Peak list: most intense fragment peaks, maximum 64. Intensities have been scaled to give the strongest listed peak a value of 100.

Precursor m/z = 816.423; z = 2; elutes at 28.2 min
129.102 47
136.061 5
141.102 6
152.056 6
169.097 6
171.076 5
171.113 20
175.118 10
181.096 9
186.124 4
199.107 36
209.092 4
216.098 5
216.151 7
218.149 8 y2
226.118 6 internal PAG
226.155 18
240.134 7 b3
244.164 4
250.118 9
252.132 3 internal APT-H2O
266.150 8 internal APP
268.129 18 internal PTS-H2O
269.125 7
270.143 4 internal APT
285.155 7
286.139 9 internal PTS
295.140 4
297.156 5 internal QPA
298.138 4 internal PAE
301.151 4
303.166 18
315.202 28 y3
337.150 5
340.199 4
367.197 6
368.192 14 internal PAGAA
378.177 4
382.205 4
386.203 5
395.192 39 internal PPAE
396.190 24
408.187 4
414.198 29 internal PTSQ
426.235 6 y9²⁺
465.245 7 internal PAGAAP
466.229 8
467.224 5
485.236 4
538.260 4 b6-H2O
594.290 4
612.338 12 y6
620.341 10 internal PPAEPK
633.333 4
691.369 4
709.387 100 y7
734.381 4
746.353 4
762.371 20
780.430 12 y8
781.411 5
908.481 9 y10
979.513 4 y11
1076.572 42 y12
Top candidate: AAPTSQPAGAAPPAEPKA
Chance of being right: 99%
Lower-ranked matches: nothing close
Formula: C71H114N20O24 | Explained intensity: 52% | Cleavages seen: 10 of 17

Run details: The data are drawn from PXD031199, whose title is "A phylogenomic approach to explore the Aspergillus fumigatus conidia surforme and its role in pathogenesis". The protease here was trypsin. The experiment used Q Exactive HF as its mass spectrometer.